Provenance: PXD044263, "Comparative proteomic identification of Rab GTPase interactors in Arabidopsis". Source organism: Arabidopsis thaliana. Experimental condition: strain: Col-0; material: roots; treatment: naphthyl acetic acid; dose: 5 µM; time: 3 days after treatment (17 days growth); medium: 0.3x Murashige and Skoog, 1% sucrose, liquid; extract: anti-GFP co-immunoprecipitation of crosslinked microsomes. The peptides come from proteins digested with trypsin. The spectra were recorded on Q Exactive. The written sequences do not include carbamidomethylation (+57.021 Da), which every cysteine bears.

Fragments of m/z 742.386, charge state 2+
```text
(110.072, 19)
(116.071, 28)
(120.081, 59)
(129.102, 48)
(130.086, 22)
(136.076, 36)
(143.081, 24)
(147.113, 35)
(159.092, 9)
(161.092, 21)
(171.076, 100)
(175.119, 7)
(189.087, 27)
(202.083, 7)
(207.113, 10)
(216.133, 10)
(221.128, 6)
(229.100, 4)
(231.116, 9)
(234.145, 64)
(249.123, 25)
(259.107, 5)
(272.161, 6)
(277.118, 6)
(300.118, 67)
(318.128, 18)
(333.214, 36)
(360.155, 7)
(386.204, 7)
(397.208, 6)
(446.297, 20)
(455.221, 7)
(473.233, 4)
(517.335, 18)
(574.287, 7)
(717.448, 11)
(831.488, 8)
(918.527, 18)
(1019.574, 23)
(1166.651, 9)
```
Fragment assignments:
- 147.113: y1
- 234.145: y2
- 333.214: y3
- 446.297: y4
- 517.335: y5
- 717.448: y7
- 831.488: y8
- 918.527: y9
- 1019.574: y10
- 1166.651: y11
- 189.087: b2
- 318.128: b3
- 129.102: y1-H2O
- 130.086: y1-NH3
- 216.133: y2-H2O
- 171.076: b2-H2O
- 300.118: b3-H2O
- 161.092: a2
- 202.083: int SN
- 221.128: int FT-CO
- 249.123: int FT
- 259.107: int EF-H2O
- 272.161: int SLA
- 277.118: int EF
- 386.204: int NSLA
- 120.081: Imm-F
Suggested sequence: STEFTSNSLAIVSK (prob. 99%)
Mods: none
Calculated monoisotopic mass: 1482.7566 Da
Backbone bonds with an ion: 11 of 13
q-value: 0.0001
Neutral mass: 1482.757 Da
Stretches of unproven order: S1-T2, S8-L9